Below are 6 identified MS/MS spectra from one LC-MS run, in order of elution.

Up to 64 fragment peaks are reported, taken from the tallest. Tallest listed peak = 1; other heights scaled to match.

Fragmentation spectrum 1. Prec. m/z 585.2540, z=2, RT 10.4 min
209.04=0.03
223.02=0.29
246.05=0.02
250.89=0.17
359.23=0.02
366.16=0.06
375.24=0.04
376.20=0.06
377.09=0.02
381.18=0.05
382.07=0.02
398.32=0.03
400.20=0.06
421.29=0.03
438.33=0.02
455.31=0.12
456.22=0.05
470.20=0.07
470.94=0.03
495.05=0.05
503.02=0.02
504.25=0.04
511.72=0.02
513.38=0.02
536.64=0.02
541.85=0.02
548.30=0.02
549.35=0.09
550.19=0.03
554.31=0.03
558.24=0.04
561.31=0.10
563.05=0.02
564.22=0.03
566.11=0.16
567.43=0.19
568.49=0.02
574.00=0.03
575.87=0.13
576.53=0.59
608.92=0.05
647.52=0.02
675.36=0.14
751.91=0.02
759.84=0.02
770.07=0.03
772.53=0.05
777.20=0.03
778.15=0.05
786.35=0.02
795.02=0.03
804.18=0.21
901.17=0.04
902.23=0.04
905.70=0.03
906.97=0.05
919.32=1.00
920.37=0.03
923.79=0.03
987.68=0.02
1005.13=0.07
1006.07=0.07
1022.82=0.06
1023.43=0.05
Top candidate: SYDENGEEVK, 0.99
Elemental formula: C48H72N12O22
Calculated monoisotopic mass: 1168.4884 Da
Mass error: +4.3 ppm
Bonds covered: 8 of 9
Precursor neutral mass: 1168.493 Da
Order taken from the database: S1-Y2
Peak labels:
a2: 223.02
y2: 246.05
b2: 250.89
b3: 366.16
y3: 375.24
b4: 495.05
y4: 504.25
y5: 561.31
prec-H2O++: 576.53
y6: 675.36
b7-H2O: 777.20
b7-NH3: 778.15
y7: 804.18
y8: 919.32
y8 M+1: 920.37
b9: 1023.43

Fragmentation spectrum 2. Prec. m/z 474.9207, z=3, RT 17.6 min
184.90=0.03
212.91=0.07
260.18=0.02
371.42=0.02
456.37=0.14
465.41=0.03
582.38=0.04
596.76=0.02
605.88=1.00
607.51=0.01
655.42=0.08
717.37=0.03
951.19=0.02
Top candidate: IVGAGKEETYDLK, 0.90
Elemental formula: C63H103N15O22
Calculated monoisotopic mass: 1421.7402 Da
Mass error: +0.0 ppm
Bonds covered: 2 of 12
Precursor neutral mass: 1421.740 Da
Order taken from the database: I1-V2, G3-D11, L12-K13
Peak labels:
b2: 212.91
y2: 260.18
b11++: 582.38
y11++: 605.88

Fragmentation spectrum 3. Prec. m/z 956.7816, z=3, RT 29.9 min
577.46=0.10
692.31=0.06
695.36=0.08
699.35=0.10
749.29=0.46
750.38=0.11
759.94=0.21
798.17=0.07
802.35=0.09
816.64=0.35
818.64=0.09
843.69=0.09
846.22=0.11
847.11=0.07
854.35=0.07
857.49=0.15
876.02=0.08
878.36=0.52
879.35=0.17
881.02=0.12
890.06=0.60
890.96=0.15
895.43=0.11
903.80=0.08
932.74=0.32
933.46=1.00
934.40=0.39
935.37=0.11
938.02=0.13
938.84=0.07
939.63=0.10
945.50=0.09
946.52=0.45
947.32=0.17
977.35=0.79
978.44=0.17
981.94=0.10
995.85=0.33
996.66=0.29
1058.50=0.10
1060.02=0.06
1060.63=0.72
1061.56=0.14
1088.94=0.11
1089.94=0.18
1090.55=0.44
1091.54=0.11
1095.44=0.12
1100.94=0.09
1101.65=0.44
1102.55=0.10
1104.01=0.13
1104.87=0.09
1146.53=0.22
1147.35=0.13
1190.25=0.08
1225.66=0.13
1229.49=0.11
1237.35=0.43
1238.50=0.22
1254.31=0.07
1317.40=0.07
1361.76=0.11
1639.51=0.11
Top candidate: LADC[Carbamidomethyl]SDRDPAKC[Carbamidomethyl]ELFIVEGDSAGGSAK, 0.99
Elemental formula: C118H190N34O45S2
Calculated monoisotopic mass: 2867.3066 Da
Mass error: +5.7 ppm
Bonds covered: 17 of 26
Precursor neutral mass: 2867.323 Da
Order taken from the database: L1-D6, R7-D8, P9-A10, G24-A26
Peak labels:
y7: 577.46
y8: 692.31
b12++: 695.36
y9: 749.29
y9 M+1: 750.38
b13++: 759.94
b14++: 816.64
y10: 878.36
y10 M+1: 879.35
b15-H2O++: 881.02
b15++: 890.06
b8: 933.46
b8 M+1: 934.40
b16++: 946.52
y11: 977.35
y11 M+1: 978.44
b17++: 995.85
b18++: 1060.63
b19++: 1088.94
y12: 1090.55
y12 M+1: 1091.54
b10: 1101.65
b10 M+1: 1102.55
y21++: 1104.01
b20++: 1146.53
b21++: 1190.25
b22++: 1225.66
b11: 1229.49
y13: 1237.35
y13 M+1: 1238.50
b23++: 1254.31
b26++: 1361.76

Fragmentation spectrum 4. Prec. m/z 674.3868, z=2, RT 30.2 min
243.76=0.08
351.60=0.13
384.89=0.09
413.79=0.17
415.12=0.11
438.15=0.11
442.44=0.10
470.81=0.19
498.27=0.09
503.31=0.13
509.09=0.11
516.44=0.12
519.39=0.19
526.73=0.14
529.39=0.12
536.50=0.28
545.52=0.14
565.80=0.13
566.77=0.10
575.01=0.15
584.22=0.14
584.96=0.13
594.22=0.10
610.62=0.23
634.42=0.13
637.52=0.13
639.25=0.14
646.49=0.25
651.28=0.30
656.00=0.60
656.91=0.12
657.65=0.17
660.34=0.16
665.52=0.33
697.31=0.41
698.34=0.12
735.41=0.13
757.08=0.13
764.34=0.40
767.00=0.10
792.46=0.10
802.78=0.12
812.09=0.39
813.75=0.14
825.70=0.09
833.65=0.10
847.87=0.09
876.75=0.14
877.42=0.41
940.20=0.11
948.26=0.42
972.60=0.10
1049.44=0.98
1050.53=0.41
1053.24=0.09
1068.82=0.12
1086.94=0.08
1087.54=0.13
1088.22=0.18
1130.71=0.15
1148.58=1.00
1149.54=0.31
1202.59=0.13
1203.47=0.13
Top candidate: AKVTALIDQFNK, 0.99
Elemental formula: C61H102N16O18
Calculated monoisotopic mass: 1346.7558 Da
Mass error: +2.4 ppm
Bonds covered: 7 of 11
Precursor neutral mass: 1346.759 Da
Order taken from the database: A1-K2, D8-F10, N11-K12
Peak labels:
y10++: 575.01
b6: 584.22
y5: 651.28
prec-H2O++: 665.52
b7: 697.31
b7 M+1: 698.34
y6: 764.34
y7: 877.42
y8: 948.26
y9: 1049.44
y9 M+1: 1050.53
b10: 1087.54
y10: 1148.58
y10 M+1: 1149.54

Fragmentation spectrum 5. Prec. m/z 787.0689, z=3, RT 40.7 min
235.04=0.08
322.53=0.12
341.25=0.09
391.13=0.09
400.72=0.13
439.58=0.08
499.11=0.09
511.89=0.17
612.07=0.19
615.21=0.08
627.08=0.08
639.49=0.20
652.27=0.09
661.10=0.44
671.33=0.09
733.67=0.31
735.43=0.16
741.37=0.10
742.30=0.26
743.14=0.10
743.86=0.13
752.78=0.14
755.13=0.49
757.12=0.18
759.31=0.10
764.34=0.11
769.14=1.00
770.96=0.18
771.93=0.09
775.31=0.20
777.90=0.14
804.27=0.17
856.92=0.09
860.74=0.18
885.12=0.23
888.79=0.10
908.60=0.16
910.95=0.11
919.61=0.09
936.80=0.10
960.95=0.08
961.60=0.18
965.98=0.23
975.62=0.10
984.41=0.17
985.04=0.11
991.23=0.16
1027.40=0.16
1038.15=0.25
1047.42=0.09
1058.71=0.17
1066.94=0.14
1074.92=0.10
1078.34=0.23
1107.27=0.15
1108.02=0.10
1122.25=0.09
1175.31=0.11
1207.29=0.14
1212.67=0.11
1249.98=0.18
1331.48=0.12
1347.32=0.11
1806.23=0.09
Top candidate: KVYPQGFTGETITNAIAEYEK, 0.90
Elemental formula: C107H163N25O35
Calculated monoisotopic mass: 2358.1743 Da
Mass error: +4.5 ppm
Bonds covered: 9 of 20
Precursor neutral mass: 2358.185 Da
Order taken from the database: K1-V2, Q5-E10, T11-I12, T13-N14, A17-E18, Y19-K21
Peak labels:
b3: 391.13
y11++: 627.08
y5: 639.49
b12++: 661.10
y6-NH3: 735.43
b14++: 769.14
b15++: 804.27
y17++: 936.80
b18++: 960.95
y18++: 985.04
y19++: 1066.94
b20++ or y20-H2O++: 1107.27

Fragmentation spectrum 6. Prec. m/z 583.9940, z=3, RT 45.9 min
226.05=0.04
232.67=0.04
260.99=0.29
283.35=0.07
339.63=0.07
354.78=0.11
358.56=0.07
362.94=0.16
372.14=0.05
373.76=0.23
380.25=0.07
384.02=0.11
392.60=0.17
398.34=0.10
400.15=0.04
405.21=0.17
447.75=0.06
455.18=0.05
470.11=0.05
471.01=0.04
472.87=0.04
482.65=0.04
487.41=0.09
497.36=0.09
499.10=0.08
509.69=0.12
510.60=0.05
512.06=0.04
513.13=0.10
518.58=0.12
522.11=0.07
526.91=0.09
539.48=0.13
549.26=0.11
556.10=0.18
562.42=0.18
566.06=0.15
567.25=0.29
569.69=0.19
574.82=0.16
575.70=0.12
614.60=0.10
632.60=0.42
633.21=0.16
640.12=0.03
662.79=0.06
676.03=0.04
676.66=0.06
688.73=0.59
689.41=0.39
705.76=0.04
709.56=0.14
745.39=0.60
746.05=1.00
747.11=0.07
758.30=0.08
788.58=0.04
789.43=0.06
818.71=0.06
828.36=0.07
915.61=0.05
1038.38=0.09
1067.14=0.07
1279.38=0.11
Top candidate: EMHLERIGSGGPLILK, 0.99
Elemental formula: C77H132N22O22S
Calculated monoisotopic mass: 1748.9607 Da
Mass error: -0.3 ppm
Bonds covered: 8 of 15
Precursor neutral mass: 1748.960 Da
Order taken from the database: E1-M2, L4-E5, R6-I7, S9-P12, L15-K16
Peak labels:
b2: 260.99
b3-H2O: 380.25
y8++: 392.60
b3: 398.34
b7++: 455.18
y14+++: 497.36
y11++ or b10++: 556.10
b12++: 632.60
b5: 640.12
b13++: 689.41
y14++: 745.39
b14++: 746.05

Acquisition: Source species: Akkermansia muciniphila ATCC BAA-835. The study asks whether Akkermansia muciniphila can grow on human milk and degrade human milk oligosaccharides using its mucin-degrading enzymes. Label-free proteomics compared cells grown in basal medium with purified mucin (15 h) against cells grown with 10% human milk (48 h), with 4 biological replicates each and each gel lane cut into three slices. Sample details: strain: Muc T (ATCC BAA-835); material: cells; genotype: wild type; medium: basal medium with 0.5% purified mucin; time: 15 h. Proteolytic enzyme: trypsin. Mass spectrometer LTQ Orbitrap, fragmentation CID. Fragment m/z values are accurate only to about 0.5.